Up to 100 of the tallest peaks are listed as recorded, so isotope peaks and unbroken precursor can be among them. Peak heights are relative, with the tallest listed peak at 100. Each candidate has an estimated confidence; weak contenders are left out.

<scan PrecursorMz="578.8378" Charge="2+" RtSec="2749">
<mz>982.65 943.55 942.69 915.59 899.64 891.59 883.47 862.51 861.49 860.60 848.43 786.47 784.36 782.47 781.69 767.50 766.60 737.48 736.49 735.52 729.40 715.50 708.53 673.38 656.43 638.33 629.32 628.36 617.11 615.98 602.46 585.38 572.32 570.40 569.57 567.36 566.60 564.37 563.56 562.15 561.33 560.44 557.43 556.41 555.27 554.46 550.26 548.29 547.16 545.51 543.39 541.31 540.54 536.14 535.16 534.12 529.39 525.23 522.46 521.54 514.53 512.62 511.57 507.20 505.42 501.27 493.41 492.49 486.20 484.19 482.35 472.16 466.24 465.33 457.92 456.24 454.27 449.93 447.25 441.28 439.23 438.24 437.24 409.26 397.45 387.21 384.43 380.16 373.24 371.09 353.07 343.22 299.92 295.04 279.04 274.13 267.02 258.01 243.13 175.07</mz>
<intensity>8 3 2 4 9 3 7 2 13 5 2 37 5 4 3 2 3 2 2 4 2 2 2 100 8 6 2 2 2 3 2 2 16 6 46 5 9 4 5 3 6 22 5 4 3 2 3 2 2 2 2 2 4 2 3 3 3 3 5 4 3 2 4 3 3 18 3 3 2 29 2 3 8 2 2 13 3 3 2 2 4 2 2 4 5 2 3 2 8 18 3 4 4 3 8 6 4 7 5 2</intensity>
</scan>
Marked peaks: [(175.07, "y1+"), (274.13, "y2+"), (373.24, "y3+"), (501.27, "y4+"), (572.32, "y5+"), (673.38, "y6+"), (786.47, "y7+"), (899.64, "y8+"), (258.01, "b3+"), (371.09, "b4+"), (484.19, "b5+"), (585.38, "b6+"), (656.43, "b7+"), (784.36, "b8+"), (883.47, "b9+"), (982.65, "b10+"), (555.27, "y5-NH3+"), (353.07, "b4-H2O+"), (466.24, "b5-H2O+"), (638.33, "b7-H2O+"), (343.22, "a4+"), (456.24, "a5+"), (569.57, "p-H2O++")]
Candidates, best first:
- AGELITAQVVR - 0.99
Mods: none; Calculated monoisotopic mass: 1155.6612 Da; Precursor mass error: -0.1 ppm; Share of listed intensity explained: 57%; Backbone bonds with an ion: 8 of 10; Neutral mass: 1155.661 Da; Residues whose order the peaks leave open: A1-E3

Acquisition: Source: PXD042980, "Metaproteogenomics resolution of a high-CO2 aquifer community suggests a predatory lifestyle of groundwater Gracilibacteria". Metaproteogenomics of a high-CO2 cold-water geyser groundwater community enriched in Gracilibacteria, sampled over a 12-day time series. Groundwater was sequentially filtered onto 0.2-µm and 0.1-µm filters; metaproteomes were measured for a time series of 0.2-µm filters, pooled size fractions and a bulk 0.1-µm filter to infer Gracilibacteria lifestyle from expressed proteins. Sample conditions: organism: groundwater microbial community; material: filtered groundwater biomass; setting: high-CO2 cold-water geyser groundwater; extract: SDS protein extract, in-gel tryptic digest. Enzymatic digestion was performed using trypsin. Instrument: LTQ Orbitrap Elite, CID. The fragment scans are low resolution (about ±0.5 m/z).